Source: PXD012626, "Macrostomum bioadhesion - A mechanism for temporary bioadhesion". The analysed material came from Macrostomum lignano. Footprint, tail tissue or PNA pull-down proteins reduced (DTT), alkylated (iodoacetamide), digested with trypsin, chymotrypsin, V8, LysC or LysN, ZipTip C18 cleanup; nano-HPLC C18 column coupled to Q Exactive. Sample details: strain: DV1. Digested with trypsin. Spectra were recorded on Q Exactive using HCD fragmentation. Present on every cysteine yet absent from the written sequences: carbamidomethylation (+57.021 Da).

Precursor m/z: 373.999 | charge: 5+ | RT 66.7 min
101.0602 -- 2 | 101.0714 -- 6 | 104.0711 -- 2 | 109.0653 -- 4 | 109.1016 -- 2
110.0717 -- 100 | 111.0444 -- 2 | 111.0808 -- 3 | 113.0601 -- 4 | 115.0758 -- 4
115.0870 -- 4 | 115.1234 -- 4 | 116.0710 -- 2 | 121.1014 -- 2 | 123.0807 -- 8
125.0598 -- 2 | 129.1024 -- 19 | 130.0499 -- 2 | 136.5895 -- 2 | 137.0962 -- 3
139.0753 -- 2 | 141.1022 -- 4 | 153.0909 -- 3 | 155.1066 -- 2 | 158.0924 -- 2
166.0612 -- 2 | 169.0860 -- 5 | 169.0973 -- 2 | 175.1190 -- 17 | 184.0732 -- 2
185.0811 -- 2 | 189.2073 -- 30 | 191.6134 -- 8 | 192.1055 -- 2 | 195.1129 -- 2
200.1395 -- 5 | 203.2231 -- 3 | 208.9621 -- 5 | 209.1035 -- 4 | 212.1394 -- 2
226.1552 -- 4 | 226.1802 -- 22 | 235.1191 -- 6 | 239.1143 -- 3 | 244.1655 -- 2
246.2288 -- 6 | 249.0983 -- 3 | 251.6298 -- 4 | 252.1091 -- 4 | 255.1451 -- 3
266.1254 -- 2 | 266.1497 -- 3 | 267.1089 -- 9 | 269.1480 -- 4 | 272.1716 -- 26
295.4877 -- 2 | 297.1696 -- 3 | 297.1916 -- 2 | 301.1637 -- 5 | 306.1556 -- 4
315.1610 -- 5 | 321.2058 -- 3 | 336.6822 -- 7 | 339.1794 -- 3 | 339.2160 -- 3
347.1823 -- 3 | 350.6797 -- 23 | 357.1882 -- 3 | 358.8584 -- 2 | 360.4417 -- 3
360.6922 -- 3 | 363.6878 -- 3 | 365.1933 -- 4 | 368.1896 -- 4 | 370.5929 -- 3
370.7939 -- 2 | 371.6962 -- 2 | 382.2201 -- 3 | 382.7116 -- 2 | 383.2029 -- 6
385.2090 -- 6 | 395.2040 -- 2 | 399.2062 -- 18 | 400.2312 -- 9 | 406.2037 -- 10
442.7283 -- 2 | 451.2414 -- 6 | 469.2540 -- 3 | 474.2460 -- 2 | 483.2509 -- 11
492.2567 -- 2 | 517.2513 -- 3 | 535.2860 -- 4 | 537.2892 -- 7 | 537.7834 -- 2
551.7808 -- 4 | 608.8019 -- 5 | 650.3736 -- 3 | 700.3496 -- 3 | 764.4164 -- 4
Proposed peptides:
1. HEKPHAPPAHNIHQPR [confident]
Modified residues: none; Chemical formula: C82H124N30O21; Calculated mass: 1864.9557 Da; Cleavages seen: 13 of 15; Neutral mass: 1864.959 Da
Peak assignments:
- 101.0714: imm. Q
- 110.0717: imm. H
- 136.5895: y2++
- 141.1022: internal-AP-CO
- 158.0924: y1-NH3
- 169.0973: internal-AP
- 175.1190: y1
- 192.1055: y3-NH3++
- 195.1129: internal-PP
- 209.1035: internal-HA
- 226.1552: internal-KP
- 235.1191: internal-PH
- 239.1143: a2
- 249.0983: b2-H2O
- 252.1091: internal-HN
- 255.1451: y2-NH3
- 266.1254: internal-HQ
- 266.1497: internal-APP
- 267.1089: b2
- 269.1480: y4++
- 272.1716: y2
- 301.1637: y7+++
- 306.1556: b5-H2O++
- 315.1610: b5++
- 350.6797: b6++
- 365.1933: internal-HNI
- 368.1896: b10+++
- 370.5929: prec-NH3^5
- 370.7939: prec-NH3^5 13C
- 382.2201: y3-H2O
- 382.7116: y6++
- 383.2029: y3-NH3
- 395.2040: b3
- 399.2062: b7++
- 400.2312: y3
- 406.2037: b11+++
- 442.7283: y7-NH3++
- 451.2414: y7++
- 474.2460: b4-H2O
- 483.2509: b9++
- 492.2567: b4
- 517.2513: internal-PPAHN
- 535.2860: y9++
- 537.2892: y4
- 551.7808: b10++
- 608.8019: b11++
- 650.3736: y5
- 700.3496: b6
- 764.4164: y6